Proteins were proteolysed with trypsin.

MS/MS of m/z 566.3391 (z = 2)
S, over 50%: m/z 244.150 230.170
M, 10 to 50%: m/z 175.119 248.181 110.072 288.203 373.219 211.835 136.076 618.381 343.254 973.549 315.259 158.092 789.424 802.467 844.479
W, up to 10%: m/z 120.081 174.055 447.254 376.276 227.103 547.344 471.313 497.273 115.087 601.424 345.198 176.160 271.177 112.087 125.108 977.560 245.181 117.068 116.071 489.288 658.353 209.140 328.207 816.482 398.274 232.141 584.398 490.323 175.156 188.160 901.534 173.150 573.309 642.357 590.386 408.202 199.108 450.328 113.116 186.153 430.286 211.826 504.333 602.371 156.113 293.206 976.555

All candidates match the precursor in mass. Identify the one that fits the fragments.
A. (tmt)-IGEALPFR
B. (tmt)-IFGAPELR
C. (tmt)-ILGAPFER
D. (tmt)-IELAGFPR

The peptide is (tmt)-IFGAPELR (B). Series b and y, matched ions: 3 for A, 9 for B, 4 for C and 3 for D.

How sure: 0.99
Identified fragments:
  112.09 R-NH3 immonium
  120.08 F immonium
  158.09 y1-NH3
  175.12 y1
  230.17 whole tag
  271.18 y2-NH3
  288.20 y2
  315.26 a1
  343.25 b1
  490.32 b2
  497.27 y4-NH3
  547.34 b3
  590.39 a4
  618.38 b4
  642.36 y6
  789.42 y7
  816.48 a6
  844.48 b6